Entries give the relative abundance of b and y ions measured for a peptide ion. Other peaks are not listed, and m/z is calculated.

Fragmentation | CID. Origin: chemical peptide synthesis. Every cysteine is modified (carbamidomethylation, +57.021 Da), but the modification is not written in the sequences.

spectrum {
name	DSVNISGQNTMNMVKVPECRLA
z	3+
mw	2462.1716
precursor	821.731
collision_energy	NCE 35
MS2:
260.1390(0.001) <y4(2+)>
302.1347(0.009) <b3>
359.2401(0.003) <y3>
373.1867(0.018) <y6(2+)>
416.1776(0.037) <b4>
422.7209(0.005) <y7(2+)>
486.7684(0.031) <y8(2+)>
519.2708(0.012) <y4>
529.2617(0.076) <b5>
536.3026(0.011) <y9(2+)>
601.8228(0.017) <y10(2+)>
616.2937(0.025) <b6>
648.3134(0.017) <y5>
673.3151(0.010) <b7>
724.3646(0.043) <y12(2+)>
774.8884(0.034) <y13(2+)>
801.3737(0.088) <b8>
810.3795(0.103) <b15(2+)>
831.9099(0.016) <y14(2+)>
844.4346(0.021) <y7>
859.9136(0.047) <b16(2+)>
895.9391(0.031) <y15(2+)>
908.4400(0.011) <b17(2+)>
915.4166(0.031) <b9>
924.4499(0.286) <y16(2+)>
967.9659(1.000) <y17(2+)>
972.5295(0.030) <y8>
972.9613(0.030) <b18(2+)>
1016.4644(0.020) <b10>
1024.5079(0.168) <y18(2+)>
1052.9767(0.034) <b19(2+)>
1071.5979(0.014) <y9>
1081.5294(0.211) <y19(2+)>
1131.0272(0.042) <b20(2+)>
1131.0636(0.042) <y20(2+)>
1147.5048(0.006) <b11>
1174.5796(0.008) <y21(2+)>
1187.5692(0.007) <b21(2+)>
1202.6384(0.001) <y10>
1261.5477(0.009) <b12>
1392.5883(0.001) <b13>
1491.6566(0.009) <b14>
1619.7516(0.001) <b15>
1718.8201(0.001) <b16>
}

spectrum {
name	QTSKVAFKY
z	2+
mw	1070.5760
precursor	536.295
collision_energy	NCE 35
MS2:
182.0812(0.583) <y1>
223.1239(0.033) <b4(2+)>
230.1135(0.079) <b2>
272.6581(0.035) <b5(2+)>
308.1767(0.031) <b6(2+)>
310.1761(0.174) <y2>
317.1456(0.011) <b3>
378.2262(0.012) <y6(2+)>
421.7422(0.326) <y7(2+)>
445.2405(0.521) <b4>
445.7584(1.000) <b8(2+)>
457.2445(0.728) <y3>
472.2660(0.173) <y8(2+)>
528.2817(0.527) <y4>
615.3461(0.053) <b6>
755.4450(0.112) <y6>
762.4145(0.051) <b7>
842.4771(0.144) <y7>
890.5094(0.256) <b8>
943.5247(0.009) <y8>
}

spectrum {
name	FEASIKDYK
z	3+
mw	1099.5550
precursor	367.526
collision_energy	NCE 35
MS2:
147.1128(0.076) <y1>
213.1052(0.013) <y3(2+)>
277.1183(0.350) <b2>
277.1526(0.350) <y4(2+)>
310.1761(0.966) <y2>
338.6869(0.012) <b6(2+)>
348.1554(0.051) <b3>
377.2107(0.057) <y6(2+)>
396.2003(1.000) <b7(2+)>
412.7292(0.780) <y7(2+)>
425.2031(0.047) <y3>
435.1874(0.036) <b4>
477.2505(0.320) <y8(2+)>
477.7320(0.163) <b8(2+)>
548.2715(0.021) <b5>
553.2980(0.021) <y4>
666.3821(0.006) <y5>
676.3665(0.005) <b6>
753.4141(0.009) <y6>
791.3934(0.005) <b7>
824.4512(0.001) <y7>
954.4567(0.001) <b8>
}

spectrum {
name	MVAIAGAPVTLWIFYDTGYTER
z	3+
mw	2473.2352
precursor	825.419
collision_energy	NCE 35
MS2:
302.1533(0.220) <b3>
304.1616(0.284) <y2>
313.1506(0.018) <y5(2+)>
405.2092(0.126) <y3>
415.2374(0.171) <b4>
421.1880(0.061) <y7(2+)>
486.2745(0.447) <b5>
543.2960(0.303) <b6>
568.2725(0.219) <y4>
576.2538(0.228) <y9(2+)>
614.3331(0.358) <b7>
625.2940(0.094) <y5>
632.7958(0.216) <y10(2+)>
711.3858(0.068) <b8>
726.3417(0.424) <y6>
782.3776(0.638) <y12(2+)>
810.4542(0.443) <b9>
841.3687(0.271) <y7>
882.4356(0.014) <y14(2+)>
911.5019(0.304) <b10>
930.9620(0.242) <y15(2+)>
966.4805(0.373) <y16(2+)>
994.9913(1.000) <y17(2+)>
1004.4319(0.228) <y8>
1024.5859(0.123) <b11>
1030.5098(0.753) <y18(2+)>
1122.5704(0.886) <y20(2+)>
1151.5004(0.300) <y9>
1264.5845(0.067) <y10>
1323.7494(0.015) <b13>
1450.6637(0.020) <y11>
1470.8177(0.010) <b14>
1563.7478(0.023) <y12>
1664.7955(0.018) <y13>
}

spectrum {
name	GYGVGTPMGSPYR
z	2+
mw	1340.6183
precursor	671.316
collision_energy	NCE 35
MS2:
221.0921(0.024) <b2>
278.1135(0.077) <b3>
338.1823(0.006) <y2>
377.1819(0.096) <b4>
404.1945(0.026) <y7(2+)>
434.2034(0.031) <b5>
435.2350(0.128) <y3>
454.7184(0.008) <y8(2+)>
483.2291(0.006) <y9(2+)>
522.2671(0.045) <y4>
532.7633(0.053) <y10(2+)>
535.2511(0.118) <b6>
561.2740(0.179) <y11(2+)>
579.2885(0.083) <y5>
632.3038(0.006) <b7>
642.8057(0.012) <y12(2+)>
710.3290(0.018) <y6>
763.3444(0.018) <b8>
807.3818(1.000) <y7>
820.3658(0.010) <b9>
907.3978(0.042) <b10>
908.4294(0.136) <y8>
965.4509(0.568) <y9>
1004.4506(0.001) <b11>
1064.5193(0.016) <y10>
1121.5408(0.027) <y11>
1167.5139(0.012) <b12>
}

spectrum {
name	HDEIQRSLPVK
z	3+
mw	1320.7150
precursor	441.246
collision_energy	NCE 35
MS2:
147.1128(0.233) <y1>
172.1206(0.001) <y3(2+)>
246.1812(0.033) <y2>
248.1135(0.002) <b4(2+)>
253.0931(0.198) <b2>
272.1787(0.004) <y5(2+)>
312.1428(0.009) <b5(2+)>
343.2340(0.141) <y3>
350.2292(0.015) <y6(2+)>
382.1357(0.087) <b3>
390.1934(0.054) <b6(2+)>
414.2585(0.044) <y7(2+)>
433.7094(0.117) <b7(2+)>
456.3181(0.022) <y4>
470.8005(0.181) <y8(2+)>
490.2514(1.000) <b8(2+)>
495.2198(0.071) <b4>
535.3218(0.277) <y9(2+)>
538.7778(0.696) <b9(2+)>
543.3501(0.042) <y5>
592.8353(0.668) <y10(2+)>
623.2784(0.025) <b5>
699.4512(0.020) <y6>
779.3795(0.011) <b6>
827.5098(0.010) <y7>
866.4115(0.009) <b7>
940.5938(0.011) <y8>
979.4955(0.154) <b8>
}

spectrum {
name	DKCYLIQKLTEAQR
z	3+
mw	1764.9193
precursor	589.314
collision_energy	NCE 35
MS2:
175.1190(0.017) <y1>
244.1292(0.037) <b2>
252.1323(0.004) <y4(2+)>
284.1152(0.004) <b4(2+)>
302.6561(0.004) <y5(2+)>
303.1775(0.016) <y2>
359.1981(0.018) <y6(2+)>
374.2146(0.099) <y3>
397.1993(0.013) <b6(2+)>
404.1598(0.051) <b3>
423.2456(0.071) <y7(2+)>
461.2286(0.014) <b7(2+)>
487.2749(0.038) <y8(2+)>
503.2572(0.139) <y4>
525.2761(0.032) <b8(2+)>
543.8170(0.114) <y9(2+)>
567.2231(0.108) <b4>
581.8181(0.009) <b9(2+)>
600.3589(0.042) <y10(2+)>
604.3049(0.386) <y5>
632.3419(0.051) <b10(2+)>
680.3073(0.087) <b5>
681.8906(0.331) <y11(2+)>
696.8632(0.055) <b11(2+)>
717.3890(0.290) <y6>
732.3818(0.020) <b12(2+)>
761.9059(1.000) <y12(2+)>
793.3913(0.095) <b6>
796.4111(0.037) <b13(2+)>
845.4839(0.098) <y7>
921.4499(0.062) <b7>
973.5425(0.040) <y8>
1049.5448(0.038) <b8>
1086.6266(0.009) <y9>
1162.6289(0.001) <b9>
1199.7107(0.003) <y10>
1263.6765(0.001) <b10>
1362.7739(0.001) <y11>
1392.7191(0.001) <b11>
}

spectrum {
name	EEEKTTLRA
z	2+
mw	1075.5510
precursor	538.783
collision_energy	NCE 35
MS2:
246.1561(0.101) <y2>
259.0925(0.086) <b2>
281.1714(0.013) <y5(2+)>
345.2189(0.187) <y6(2+)>
359.2401(0.098) <y3>
359.6663(0.098) <b6(2+)>
388.1351(0.052) <b3>
409.7402(0.697) <y7(2+)>
460.2878(0.470) <y4>
474.2614(0.194) <y8(2+)>
494.2589(0.809) <b8(2+)>
516.2300(0.172) <b4>
561.3355(1.000) <y5>
617.2777(0.051) <b5>
689.4304(0.292) <y6>
718.3254(0.010) <b6>
818.4730(0.237) <y7>
831.4094(0.011) <b7>
987.5106(0.004) <b8>
}

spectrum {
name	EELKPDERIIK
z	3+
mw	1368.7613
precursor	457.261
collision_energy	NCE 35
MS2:
147.1128(0.009) <y1>
187.1441(0.001) <y3(2+)>
259.0925(0.008) <b2>
260.1969(0.002) <y2>
265.1947(0.016) <y4(2+)>
299.1658(0.002) <b5(2+)>
329.7159(1.000) <y5(2+)>
356.6792(0.001) <b6(2+)>
372.1765(0.006) <b3>
373.2809(0.001) <y3>
387.2294(0.001) <y6(2+)>
421.2005(0.003) <b7(2+)>
435.7558(0.059) <y7(2+)>
499.8033(0.016) <y8(2+)>
500.2715(0.016) <b4>
529.3820(0.001) <y4>
556.3453(0.055) <y9(2+)>
597.3243(0.001) <b5>
612.3351(0.032) <b10(2+)>
658.4246(0.001) <y5>
712.3512(0.165) <b6>
773.4516(0.001) <y6>
841.3938(0.001) <b7>
870.5043(0.002) <y7>
}

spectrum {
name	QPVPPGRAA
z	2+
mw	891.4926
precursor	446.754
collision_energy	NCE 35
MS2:
161.0921(0.011) <y2>
187.6110(0.002) <y4(2+)>
226.1186(0.006) <b2>
236.1373(0.008) <y5(2+)>
284.6637(1.000) <y6(2+)>
317.1932(0.012) <y3>
325.1870(0.044) <b3>
334.1979(0.084) <y7(2+)>
366.7112(0.033) <b7(2+)>
374.2146(0.035) <y4>
382.7243(0.021) <y8(2+)>
402.2298(0.142) <b8(2+)>
471.2674(0.074) <y5>
519.2925(0.017) <b5>
568.3202(0.221) <y6>
576.3140(0.007) <b6>
667.3886(0.016) <y7>
732.4152(0.008) <b7>
803.4523(0.006) <b8>
}

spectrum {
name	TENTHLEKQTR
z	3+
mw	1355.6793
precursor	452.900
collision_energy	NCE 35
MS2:
175.1190(0.008) <y1>
231.0975(0.102) <b2>
266.6637(0.007) <y4(2+)>
276.1666(0.007) <y2>
292.1272(0.004) <b5(2+)>
331.1850(0.011) <y5(2+)>
345.1405(0.006) <b3>
348.6692(0.003) <b6(2+)>
387.7271(0.031) <y6(2+)>
404.2252(0.039) <y3>
413.1905(0.024) <b7(2+)>
446.1881(0.010) <b4>
456.2565(0.003) <y7(2+)>
477.2380(0.009) <b8(2+)>
506.7803(0.089) <y8(2+)>
532.3202(0.018) <y4>
541.2673(0.005) <b9(2+)>
563.8018(1.000) <y9(2+)>
583.2471(0.010) <b5>
591.7911(0.011) <b10(2+)>
628.3231(0.134) <y10(2+)>
661.3628(0.016) <y5>
696.3311(0.004) <b6>
774.4468(0.009) <y6>
825.3737(0.007) <b7>
953.4687(0.003) <b8>
}